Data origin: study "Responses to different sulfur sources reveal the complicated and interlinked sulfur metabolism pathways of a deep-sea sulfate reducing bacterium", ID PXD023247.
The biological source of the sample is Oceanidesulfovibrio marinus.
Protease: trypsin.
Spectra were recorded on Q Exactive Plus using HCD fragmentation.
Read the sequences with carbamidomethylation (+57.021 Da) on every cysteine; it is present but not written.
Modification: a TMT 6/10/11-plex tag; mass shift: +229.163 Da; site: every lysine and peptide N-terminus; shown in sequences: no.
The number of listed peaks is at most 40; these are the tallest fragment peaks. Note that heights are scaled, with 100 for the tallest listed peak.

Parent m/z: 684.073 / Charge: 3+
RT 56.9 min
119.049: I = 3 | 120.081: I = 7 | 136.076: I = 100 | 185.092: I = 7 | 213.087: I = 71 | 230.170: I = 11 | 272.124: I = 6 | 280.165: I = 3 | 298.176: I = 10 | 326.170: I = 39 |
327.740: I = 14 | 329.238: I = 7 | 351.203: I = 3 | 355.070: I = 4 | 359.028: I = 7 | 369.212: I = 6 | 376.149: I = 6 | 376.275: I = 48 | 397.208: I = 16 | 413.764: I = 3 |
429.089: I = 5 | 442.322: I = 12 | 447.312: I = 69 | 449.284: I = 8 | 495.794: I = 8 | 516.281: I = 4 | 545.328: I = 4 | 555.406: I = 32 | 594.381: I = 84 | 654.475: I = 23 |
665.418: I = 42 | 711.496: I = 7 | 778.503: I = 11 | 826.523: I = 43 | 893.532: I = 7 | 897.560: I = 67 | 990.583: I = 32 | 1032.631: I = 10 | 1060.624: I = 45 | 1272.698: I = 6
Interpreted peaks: 376.275 (y1); 447.312 (y2); 594.381 (y3); 665.418 (y4); 778.503 (y5); 893.532 (y6); 990.583 (y7); 495.794 (y7²⁺); 329.238 (b1); 442.322 (b2); 555.406 (b3); 654.475 (b4); 711.496 (b5); 826.523 (b6); 897.560 (b7); 1060.624 (b8); 1272.698 (b10); 1032.631 (a8); 185.092 (PD-CO internal); 213.087 (PD internal); 272.124 (VGD internal); 326.170 (PDL internal); 376.149 (YPD internal); 397.208 (PDLA internal); 120.081 (imm F); 136.076 (imm Y); 230.170 (tag ion)
Peptide candidates:
1) VLLVGDAYPDLAFAK (0.99)
Calculated monoisotopic mass: 2049.1916 Da; Explained intensity: 92%; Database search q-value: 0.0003